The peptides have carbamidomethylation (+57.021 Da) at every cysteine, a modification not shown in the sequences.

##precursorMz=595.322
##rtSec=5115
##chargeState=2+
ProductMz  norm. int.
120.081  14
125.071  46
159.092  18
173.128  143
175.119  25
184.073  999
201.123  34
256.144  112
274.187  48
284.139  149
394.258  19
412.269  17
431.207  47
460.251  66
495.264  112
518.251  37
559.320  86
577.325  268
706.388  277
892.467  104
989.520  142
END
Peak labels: 175.12 -> y1, 274.19 -> y2, 460.25 -> y4, 559.32 -> y5, 706.39 -> y6, 892.47 -> y7, 989.52 -> y8, 495.26 -> y8^2, 201.12 -> b2, 173.13 -> a2, 431.21 -> int. PWF, 120.08 -> F immonium, 159.09 -> W immonium
Peptide: TVPWFVGEVR
Reliability: near certain
Mods: none
Molecular formula: C57H84N14O14
Monoisotopic mass: 1188.6291 Da
Matched intensity: 40%
Backbone bonds with an ion: 7 of 9
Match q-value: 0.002
Precursor neutral mass: 1188.629 Da

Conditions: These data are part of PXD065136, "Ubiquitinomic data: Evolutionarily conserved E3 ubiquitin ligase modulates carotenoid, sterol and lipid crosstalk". Biological source: Phaffia rhodozyma. Sample details: strain: CBS 6938; genotype: wild type; material: cells; time: 12 h culture; extract: K-ε-GG ubiquitin remnant peptide enrichment. Peptides were produced with trypsin as the protease. MS instrument: Q Exactive HF-X | fragmentation: HCD.